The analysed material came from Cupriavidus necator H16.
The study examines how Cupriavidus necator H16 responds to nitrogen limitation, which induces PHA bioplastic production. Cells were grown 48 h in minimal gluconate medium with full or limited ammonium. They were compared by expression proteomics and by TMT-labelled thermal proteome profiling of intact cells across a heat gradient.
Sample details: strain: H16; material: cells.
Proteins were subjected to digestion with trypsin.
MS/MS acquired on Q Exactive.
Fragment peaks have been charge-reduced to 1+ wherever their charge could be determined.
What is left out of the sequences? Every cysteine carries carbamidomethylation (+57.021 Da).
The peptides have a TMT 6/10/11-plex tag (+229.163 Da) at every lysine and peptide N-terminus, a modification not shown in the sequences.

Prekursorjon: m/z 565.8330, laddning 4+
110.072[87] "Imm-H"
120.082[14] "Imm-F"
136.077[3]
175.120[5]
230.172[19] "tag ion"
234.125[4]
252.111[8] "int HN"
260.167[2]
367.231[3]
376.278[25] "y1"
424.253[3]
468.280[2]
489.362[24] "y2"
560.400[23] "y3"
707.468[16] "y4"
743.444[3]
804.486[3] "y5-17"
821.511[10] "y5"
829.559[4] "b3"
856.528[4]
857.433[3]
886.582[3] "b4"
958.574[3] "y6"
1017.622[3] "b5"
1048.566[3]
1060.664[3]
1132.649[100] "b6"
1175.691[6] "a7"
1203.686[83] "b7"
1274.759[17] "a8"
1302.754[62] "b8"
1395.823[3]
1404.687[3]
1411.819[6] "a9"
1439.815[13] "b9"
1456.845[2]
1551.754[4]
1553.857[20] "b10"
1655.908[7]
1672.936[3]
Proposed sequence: LKEGMDAVHNFALK, probability 0.99
Modified residues: only the fixed ones
Error: +0.5 ppm
Intensity explained: 90%
Protein: Cytochrome c5 family protein (H16_A3614, Q0K5Q0)
Protein's organism: Cupriavidus necator
Neutral mass: 2259.303 Da
Stretches of unproven order: L1-E3